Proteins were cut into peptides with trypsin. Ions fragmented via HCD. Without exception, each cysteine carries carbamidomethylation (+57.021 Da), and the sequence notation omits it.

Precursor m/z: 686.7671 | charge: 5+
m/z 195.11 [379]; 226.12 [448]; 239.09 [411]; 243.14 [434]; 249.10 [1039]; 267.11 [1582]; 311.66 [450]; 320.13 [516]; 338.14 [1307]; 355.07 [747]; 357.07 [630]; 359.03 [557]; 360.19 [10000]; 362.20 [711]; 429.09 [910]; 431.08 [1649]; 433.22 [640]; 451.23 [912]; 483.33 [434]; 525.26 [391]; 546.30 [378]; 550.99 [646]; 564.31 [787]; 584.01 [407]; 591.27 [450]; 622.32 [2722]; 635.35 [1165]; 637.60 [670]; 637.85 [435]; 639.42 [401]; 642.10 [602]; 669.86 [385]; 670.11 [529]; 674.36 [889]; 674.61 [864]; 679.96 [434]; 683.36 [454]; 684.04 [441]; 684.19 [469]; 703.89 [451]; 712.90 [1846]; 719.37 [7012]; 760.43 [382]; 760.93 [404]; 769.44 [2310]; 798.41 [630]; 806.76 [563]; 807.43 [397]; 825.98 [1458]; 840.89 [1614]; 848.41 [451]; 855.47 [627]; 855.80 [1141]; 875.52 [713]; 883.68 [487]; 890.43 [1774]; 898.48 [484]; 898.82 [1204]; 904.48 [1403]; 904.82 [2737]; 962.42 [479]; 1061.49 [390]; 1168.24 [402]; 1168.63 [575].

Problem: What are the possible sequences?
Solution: EHALLAYTLGVKQLIVGVNKMDSTEPPYSQK
Estimated probability: 0.99

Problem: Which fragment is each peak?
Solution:
195.11 PP internal
226.12 b4²⁺
243.14 NK internal
249.10 b2-H2O
267.11 b2
311.66 y5²⁺
320.13 b3-H2O
338.14 b3
360.19 y6²⁺
362.20 y3
433.22 b4-H2O
451.23 b4
483.33 KQLI internal
525.26 y4
546.30 b5-H2O
550.99 b15³⁺
564.31 b5
584.01 b16³⁺
622.32 y5
635.35 b6
683.36 p-NH3⁵⁺
703.89 b13-H2O²⁺
712.90 b13²⁺
719.37 y6
760.43 b21³⁺
769.44 b14²⁺
798.41 b7
806.76 y22³⁺
825.98 b15²⁺
840.89 y15²⁺
848.41 y7
875.52 b16²⁺
890.43 y16²⁺
904.48 b25³⁺
904.82 b25³⁺ iso1
1168.63 b11

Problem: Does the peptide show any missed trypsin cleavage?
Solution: The peptide has 2, after K12 and K20.

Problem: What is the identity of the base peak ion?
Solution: m/z: 360.19 | Ion: y6²⁺ | Description: the last 6 residues (PPYSQK), charge 2+

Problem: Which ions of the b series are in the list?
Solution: b2, b3, b4, b5, b6, b7, b11, b13, b14, b15, b16, b21 and b25.

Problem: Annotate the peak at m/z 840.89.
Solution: m/z 840.89: y15²⁺, the last 15 residues (GVNKMDSTEPPYSQK), charge 2+.